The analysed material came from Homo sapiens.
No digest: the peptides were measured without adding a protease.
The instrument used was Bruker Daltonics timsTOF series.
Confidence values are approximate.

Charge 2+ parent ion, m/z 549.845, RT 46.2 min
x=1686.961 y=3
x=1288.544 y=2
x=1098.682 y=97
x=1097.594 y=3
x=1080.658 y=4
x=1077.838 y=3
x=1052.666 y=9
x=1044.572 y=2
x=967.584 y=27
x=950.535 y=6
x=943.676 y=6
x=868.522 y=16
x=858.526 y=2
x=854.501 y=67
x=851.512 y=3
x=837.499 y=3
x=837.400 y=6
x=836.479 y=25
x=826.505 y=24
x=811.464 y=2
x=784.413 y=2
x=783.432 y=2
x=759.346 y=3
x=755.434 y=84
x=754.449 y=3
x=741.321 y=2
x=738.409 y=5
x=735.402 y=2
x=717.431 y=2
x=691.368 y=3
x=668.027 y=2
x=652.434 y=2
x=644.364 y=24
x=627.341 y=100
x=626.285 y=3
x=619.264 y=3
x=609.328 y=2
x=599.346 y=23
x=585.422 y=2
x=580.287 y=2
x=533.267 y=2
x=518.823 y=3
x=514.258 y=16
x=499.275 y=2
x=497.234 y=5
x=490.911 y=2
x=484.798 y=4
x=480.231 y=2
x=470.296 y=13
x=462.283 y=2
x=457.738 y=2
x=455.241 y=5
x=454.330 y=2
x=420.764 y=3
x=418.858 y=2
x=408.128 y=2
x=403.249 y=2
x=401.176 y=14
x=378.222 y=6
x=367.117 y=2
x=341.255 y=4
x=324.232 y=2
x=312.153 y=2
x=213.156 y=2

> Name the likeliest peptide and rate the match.
REDLIKVLL
How sure: confident, 99%
Other candidates: none found

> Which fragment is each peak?
213.156 int(VL) | 341.255 int(IKV) | 378.222 b6^2 | 401.176 b3 | 454.330 y4-H2O | 470.296 int(DLIK) | 497.234 b4-NH3 | 514.258 b4 | 599.346 a5 | 609.328 b5-H2O | 627.341 b5 | 738.409 b6-NH3 | 755.434 b6 | 826.505 a7 | 854.501 b7 | 967.584 b8 | 1098.682 precursor

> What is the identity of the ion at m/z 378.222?
The ion observed at m/z 378.222 is b6^2. It represents the first 6 residues (REDLIK), charge 2+.